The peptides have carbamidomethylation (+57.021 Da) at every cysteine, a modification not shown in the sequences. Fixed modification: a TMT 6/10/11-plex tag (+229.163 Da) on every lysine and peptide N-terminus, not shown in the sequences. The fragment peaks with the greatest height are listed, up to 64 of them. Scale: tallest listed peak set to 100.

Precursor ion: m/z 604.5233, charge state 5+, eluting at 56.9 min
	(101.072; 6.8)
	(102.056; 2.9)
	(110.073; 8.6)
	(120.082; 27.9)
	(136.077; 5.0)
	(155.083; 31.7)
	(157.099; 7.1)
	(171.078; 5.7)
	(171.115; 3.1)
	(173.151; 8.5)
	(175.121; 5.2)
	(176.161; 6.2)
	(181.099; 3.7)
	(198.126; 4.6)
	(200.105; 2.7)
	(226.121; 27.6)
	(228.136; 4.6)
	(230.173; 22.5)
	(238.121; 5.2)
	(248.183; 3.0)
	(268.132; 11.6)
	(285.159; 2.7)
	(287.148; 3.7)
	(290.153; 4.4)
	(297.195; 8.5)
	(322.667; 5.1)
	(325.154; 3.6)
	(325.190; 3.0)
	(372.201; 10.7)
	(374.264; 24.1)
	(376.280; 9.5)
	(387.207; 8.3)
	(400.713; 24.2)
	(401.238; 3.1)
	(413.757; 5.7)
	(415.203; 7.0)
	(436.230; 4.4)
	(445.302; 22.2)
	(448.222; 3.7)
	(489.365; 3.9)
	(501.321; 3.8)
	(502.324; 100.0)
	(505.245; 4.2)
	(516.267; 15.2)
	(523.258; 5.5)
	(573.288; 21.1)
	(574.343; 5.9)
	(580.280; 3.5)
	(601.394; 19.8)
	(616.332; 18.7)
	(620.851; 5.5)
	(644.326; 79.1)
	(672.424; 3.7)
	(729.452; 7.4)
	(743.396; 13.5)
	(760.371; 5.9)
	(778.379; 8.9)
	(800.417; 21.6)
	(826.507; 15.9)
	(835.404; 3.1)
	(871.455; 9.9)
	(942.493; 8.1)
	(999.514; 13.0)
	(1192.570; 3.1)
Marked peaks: y1 = 376.28, b2 = 401.24, b3 = 516.27, b4 = 573.29, b5 = 644.33, b6 = 743.40, b7 = 800.42, b8 = 871.46, b9 = 942.49, b10 = 999.51, a5 = 616.33, int. GAA = 200.11, int. AGP = 226.12, int. GAV = 228.14, int. GPP(ox) = 268.13, int. GAVG = 285.16, int. GPP(ox)G = 325.15, int. PGFP(ox) = 415.20, int. PP(ox)GPTG = 523.26, Imm-F = 120.08, intact tag = 230.17
Top candidate: GNDGAVGAAGPP(ox)GPTGPTGPPGFP(ox)GAVGAK (less likely); else GNDGAVGAAGPPGPTGPTGPP(ox)GFP(ox)GAVGAK (less likely)
Observed mass: 3017.580 Da

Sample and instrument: Recorded for this sample: organism: Mus musculus; material: skin; treatment: vehicle (propylene glycol, ethanol, water); time: 1 week; fraction: 4. Digestion: trypsin. Fragmentation: HCD; instrument: Q Exactive.